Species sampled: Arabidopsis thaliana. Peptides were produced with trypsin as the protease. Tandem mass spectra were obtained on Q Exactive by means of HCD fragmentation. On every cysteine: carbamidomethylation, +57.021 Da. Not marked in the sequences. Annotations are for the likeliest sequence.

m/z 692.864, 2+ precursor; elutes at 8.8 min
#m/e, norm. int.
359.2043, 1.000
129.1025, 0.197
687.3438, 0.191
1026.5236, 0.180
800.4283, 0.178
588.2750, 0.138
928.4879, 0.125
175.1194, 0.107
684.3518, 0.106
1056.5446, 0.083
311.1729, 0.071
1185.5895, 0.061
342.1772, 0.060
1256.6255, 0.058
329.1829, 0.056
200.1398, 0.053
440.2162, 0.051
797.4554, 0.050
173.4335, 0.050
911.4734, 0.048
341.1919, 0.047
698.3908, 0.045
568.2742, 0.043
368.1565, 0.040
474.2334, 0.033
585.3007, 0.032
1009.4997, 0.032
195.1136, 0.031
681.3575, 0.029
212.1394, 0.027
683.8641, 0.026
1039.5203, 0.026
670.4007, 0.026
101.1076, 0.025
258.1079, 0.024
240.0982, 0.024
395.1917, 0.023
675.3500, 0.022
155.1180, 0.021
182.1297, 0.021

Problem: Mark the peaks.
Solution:
175.1194	y1 +R
359.2043	y3 +PS
474.2334	y4 +D
588.2750	y5 +N
687.3438	y6 +V
800.4283	y7 +L
928.4879	y8 +Q
1056.5446	y9 +Q
1185.5895	y10 +E
1256.6255	y11 +A
200.1398	b2 +KA
329.1829	b3 +E
585.3007	b5 +QQ
698.3908	b6 +L
797.4554	b7 +V
1026.5236	b9 +ND
341.1919	y3-H2O
342.1772	y3-NH3
1039.5203	y9-NH3
182.1297	b2-H2O
311.1729	b3-H2O
440.2162	b4-NH3
568.2742	b5-NH3
681.3575	b6-NH3
1009.4997	b9-NH3
101.1076	a1
683.8641	p-H2O 2+
684.3518	p-NH3 2+
240.0982	int(EQ-H2O)
258.1079	int(EQ)

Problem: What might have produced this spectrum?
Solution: KAEQQLVNDPSR (high, 99%)

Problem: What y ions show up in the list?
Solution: y1, y3, y4, y5, y6, y7, y8, y9, y10 and y11.

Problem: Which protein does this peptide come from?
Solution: Aspartate aminotransferase, cytoplasmic isozyme 1 (ASP2, P46645), residues 54 to 65 (not unique: other genes encoding it, 1).